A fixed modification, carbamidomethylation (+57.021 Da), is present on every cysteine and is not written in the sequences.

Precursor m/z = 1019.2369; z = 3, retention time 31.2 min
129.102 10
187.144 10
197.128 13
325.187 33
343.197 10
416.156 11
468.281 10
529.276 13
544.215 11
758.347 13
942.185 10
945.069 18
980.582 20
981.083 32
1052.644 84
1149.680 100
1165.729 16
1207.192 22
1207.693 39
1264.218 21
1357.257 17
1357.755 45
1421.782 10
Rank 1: ITQWNDPQIAAANPELKLPATPITVVVR, highly likely
Mass error: +0.7 ppm
Intensity explained: 95%
Bond coverage: 8 of 27
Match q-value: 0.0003
Precursor neutral mass: 3054.689 Da
Assigned peaks:
  1052.64 y10
  1165.73 y11
  945.07 y18(2+)
  980.58 y19(2+)
  1149.68 y22(2+)
  1207.19 y23(2+)
  1264.22 y24(2+)
  1357.26 y25(2+)
  343.20 b3
  529.28 b4
  758.35 b6
  197.13 b2-H2O
  325.19 b3-H2O
  187.14 a2
  416.16 internal WND
  468.28 internal PELK
  544.22 internal QWND
  981.08 y19(2+)+i
  1207.69 y23(2+)+i
  1357.76 y25(2+)+i

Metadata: Metaproteomic analysis of biological traces recovered from historical garments to identify proteins from humans, microbes and other organisms. Thirteen textile samples were analysed. Recorded for this sample: material: biological traces on historical clothing; extract: SDS-PAGE single band, trypsin digest. The sample was digested using trypsin. Spectra from Orbitrap Astral.